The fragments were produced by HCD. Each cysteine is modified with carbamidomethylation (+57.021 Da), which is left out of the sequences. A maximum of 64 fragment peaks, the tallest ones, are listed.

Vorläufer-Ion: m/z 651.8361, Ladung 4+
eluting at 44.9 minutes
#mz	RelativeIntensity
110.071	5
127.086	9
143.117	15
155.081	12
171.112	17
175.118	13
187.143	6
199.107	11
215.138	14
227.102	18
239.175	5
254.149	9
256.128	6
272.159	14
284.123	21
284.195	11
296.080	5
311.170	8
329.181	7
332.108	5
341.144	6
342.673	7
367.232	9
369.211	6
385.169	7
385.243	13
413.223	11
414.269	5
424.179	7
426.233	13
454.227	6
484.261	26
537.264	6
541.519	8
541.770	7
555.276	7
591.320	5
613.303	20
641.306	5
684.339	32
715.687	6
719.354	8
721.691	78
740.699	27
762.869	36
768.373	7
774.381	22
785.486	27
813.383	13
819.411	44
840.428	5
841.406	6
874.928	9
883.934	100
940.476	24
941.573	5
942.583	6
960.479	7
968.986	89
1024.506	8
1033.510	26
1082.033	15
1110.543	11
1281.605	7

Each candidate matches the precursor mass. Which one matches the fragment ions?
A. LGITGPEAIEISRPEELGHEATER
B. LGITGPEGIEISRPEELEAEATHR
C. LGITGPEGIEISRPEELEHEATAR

Answer: B
The matched b and y ions number 11 for A, 24 for B and 21 for C.

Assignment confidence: very strong
Fragment assignments: 175.12 -> y1 | 413.22 -> y3 | 484.26 -> y4 | 613.30 -> y5 | 684.34 -> y6 | 342.67 -> y6++ | 813.38 -> y7 | 1281.61 -> y11 | 641.31 -> y11++ | 719.35 -> y12++ | 762.87 -> y13++ | 819.41 -> y14++ | 883.93 -> y15++ | 940.48 -> y16++ | 968.99 -> y17++ | 1033.51 -> y18++ | 1082.03 -> y19++ | 721.69 -> y19+++ | 1110.54 -> y20++ | 740.70 -> y20+++ | 774.38 -> y21+++ | 171.11 -> b2 | 284.20 -> b3 | 385.24 -> b4 | 874.93 -> y15-H2O++ | 960.48 -> y17-NH3++ | 1024.51 -> y18-H2O++ | 367.23 -> b4-H2O | 143.12 -> a2 | 127.09 -> GP-CO internal | 155.08 -> GP internal | 187.14 -> IT-CO internal | 199.11 -> PE-CO internal | 215.14 -> IT internal | 227.10 -> PE internal | 254.15 -> GIT-H2O internal | 256.13 -> TGP internal | 272.16 -> GIT internal | 284.12 -> GPE internal | 329.18 -> GITG internal | 341.14 -> GPEG internal | 369.21 -> ITGP internal | 385.17 -> TGPE internal | 110.07 -> immonium H